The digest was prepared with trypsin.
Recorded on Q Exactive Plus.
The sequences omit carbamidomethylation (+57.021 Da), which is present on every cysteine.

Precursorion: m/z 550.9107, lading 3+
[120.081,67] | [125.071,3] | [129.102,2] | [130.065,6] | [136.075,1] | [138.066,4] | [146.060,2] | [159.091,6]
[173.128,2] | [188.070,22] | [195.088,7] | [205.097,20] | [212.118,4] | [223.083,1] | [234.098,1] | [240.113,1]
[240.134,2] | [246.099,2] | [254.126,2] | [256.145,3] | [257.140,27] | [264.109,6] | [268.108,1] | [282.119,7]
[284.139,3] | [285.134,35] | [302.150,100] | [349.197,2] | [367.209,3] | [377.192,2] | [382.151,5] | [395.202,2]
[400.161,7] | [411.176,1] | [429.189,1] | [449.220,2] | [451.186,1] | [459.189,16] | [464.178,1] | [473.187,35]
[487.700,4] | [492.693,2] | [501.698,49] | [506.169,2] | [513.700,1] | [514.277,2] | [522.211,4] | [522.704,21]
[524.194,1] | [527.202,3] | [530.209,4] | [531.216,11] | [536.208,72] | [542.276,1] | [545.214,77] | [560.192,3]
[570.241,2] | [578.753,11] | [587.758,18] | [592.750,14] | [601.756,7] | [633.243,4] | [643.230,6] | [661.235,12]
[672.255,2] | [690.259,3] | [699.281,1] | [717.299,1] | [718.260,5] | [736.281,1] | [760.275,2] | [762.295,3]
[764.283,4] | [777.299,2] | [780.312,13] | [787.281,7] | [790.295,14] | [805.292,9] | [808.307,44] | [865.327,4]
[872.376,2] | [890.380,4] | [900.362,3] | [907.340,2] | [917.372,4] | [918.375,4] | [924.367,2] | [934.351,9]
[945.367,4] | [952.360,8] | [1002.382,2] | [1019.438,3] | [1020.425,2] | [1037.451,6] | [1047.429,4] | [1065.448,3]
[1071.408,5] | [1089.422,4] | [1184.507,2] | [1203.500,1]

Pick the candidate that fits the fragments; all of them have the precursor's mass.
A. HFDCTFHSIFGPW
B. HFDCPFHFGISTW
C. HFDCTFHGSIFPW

C fits best.

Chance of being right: 0.99
Peak labels:
| m/z | ion |
|---|---|
| 120.081 | imm F |
| 159.091 | imm W |
| 195.088 | internal-HG |
| 205.097 | y1 |
| 257.140 | a2 |
| 264.109 | internal-HGS-H2O |
| 282.119 | internal-HGS |
| 284.139 | y2-H2O |
| 285.134 | b2 |
| 302.150 | y2 |
| 382.151 | b3-H2O |
| 395.202 | internal-HGSI |
| 400.161 | b3 |
| 429.189 | internal-FHGS |
| 449.220 | y3 |
| 464.178 | b7-H2O++ |
| 473.187 | b7++ |
| 492.693 | b8-H2O++ |
| 501.698 | b8++ |
| 536.208 | b9-H2O++ |
| 545.214 | b9++ |
| 560.192 | b4 |
| 592.750 | b10-H2O++ |
| 601.756 | b10++ |
| 633.243 | a5 |
| 643.230 | b5-H2O |
| 661.235 | b5 |
| 780.312 | a6 |
| 790.295 | b6-H2O |
| 808.307 | b6 |
| 917.372 | a7 |
| 945.367 | b7 |
| 1002.382 | b8 |
| 1071.408 | b9-H2O |
| 1089.422 | b9 |